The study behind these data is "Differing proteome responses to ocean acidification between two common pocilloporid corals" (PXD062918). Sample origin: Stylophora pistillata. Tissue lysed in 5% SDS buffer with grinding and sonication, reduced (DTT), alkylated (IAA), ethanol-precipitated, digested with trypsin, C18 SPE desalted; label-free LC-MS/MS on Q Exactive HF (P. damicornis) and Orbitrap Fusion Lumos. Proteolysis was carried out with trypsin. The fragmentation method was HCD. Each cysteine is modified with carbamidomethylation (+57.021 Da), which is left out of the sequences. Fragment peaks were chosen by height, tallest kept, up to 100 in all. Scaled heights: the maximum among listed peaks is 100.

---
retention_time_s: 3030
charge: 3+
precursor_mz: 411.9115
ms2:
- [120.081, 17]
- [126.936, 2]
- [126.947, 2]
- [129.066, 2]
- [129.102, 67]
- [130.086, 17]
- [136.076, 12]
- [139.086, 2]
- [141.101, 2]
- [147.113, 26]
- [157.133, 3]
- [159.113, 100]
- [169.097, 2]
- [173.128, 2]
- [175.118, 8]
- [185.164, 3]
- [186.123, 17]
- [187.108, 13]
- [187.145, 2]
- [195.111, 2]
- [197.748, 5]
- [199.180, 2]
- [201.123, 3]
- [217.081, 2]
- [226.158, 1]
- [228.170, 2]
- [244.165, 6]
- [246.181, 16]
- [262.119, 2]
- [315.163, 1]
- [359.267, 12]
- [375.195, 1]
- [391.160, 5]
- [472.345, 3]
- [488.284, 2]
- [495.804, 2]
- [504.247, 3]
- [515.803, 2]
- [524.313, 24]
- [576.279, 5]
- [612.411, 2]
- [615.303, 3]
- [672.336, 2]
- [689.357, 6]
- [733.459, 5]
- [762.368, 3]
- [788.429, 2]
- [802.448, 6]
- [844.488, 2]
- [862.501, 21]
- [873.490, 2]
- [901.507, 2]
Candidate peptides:
1. SVGKENFIIVK [0.80]
2. SVGKENFLIVK [0.15]
Mass alone cannot separate the I and L versions.
Ion assignments, assuming the first: 120.08 immonium F, 129.10 y1-H2O, 130.09 y1-NH3, 147.11 y1, 159.11 a2, 169.10 b2-H2O, 186.12 int GK, 187.11 b2, 228.17 y2-H2O, 246.18 y2, 262.12 int NF, 315.16 int GKE, 359.27 y3, 391.16 int ENF, 472.35 y4, 488.28 int NFII, 495.80 y8++, 504.25 int ENFI, 515.80 y9-NH3++, 524.31 y9++, 615.30 b6, 733.46 y6, 762.37 b7, 844.49 y7-H2O, 862.50 y7